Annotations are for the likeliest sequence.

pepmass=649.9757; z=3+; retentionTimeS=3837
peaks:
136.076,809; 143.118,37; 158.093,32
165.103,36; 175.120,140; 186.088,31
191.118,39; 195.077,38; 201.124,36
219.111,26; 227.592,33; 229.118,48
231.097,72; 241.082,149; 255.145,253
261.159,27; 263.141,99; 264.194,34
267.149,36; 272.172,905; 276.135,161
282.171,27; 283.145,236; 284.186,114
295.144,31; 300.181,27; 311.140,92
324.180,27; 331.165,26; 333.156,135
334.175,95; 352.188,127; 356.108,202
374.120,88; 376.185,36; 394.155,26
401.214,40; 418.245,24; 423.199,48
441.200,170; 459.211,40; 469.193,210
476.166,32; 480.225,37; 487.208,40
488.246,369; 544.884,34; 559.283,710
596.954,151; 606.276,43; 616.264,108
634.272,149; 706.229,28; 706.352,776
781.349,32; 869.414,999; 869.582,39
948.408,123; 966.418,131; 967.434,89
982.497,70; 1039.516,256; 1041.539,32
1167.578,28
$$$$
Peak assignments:
136.076  immonium Y
158.093  y1-NH3
175.120  y1
186.088  QG internal
191.118  FA-CO internal
201.124  DL-CO internal
219.111  FA internal
229.118  DL internal
231.097  a2
241.082  b2-H2O
255.145  y2-NH3
261.159  LF internal
267.149  FF-CO internal
272.172  y2
276.135  FQ internal
283.145  YF-CO internal
295.144  FF internal
311.140  YF internal
333.156  FQG internal
334.175  GIY internal
356.108  b3-H2O
374.120  b3
376.185  DLF internal
401.214  y3
423.199  FFQ internal
459.211  a4
469.193  b4-H2O
480.225  FFQG internal
487.208  b4
488.246  y4
559.283  y5
606.276  a5
616.264  b5-H2O
634.272  b5
706.352  y6
869.414  y7
948.408  b8-H2O
966.418  b8
982.497  y8
1039.516  y9
1167.578  y10
Interpretation: EEDLFFQGIYFASEPR [0.99]
Theoretical neutral mass: 1946.9050 Da
Matched intensity: 86%
Backbone bonds with an ion: 13 of 15
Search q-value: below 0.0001
Protein: Porin (MXAN_5855, Q1D031)
Order not fixed by the main ion series: E1-D3

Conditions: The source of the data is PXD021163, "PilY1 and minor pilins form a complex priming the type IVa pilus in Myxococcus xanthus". The sample was taken from Myxococcus xanthus DK 1622. Sample details: strain: DK1622 derivative. Protein cleavage by trypsin. Instrument used: Q Exactive.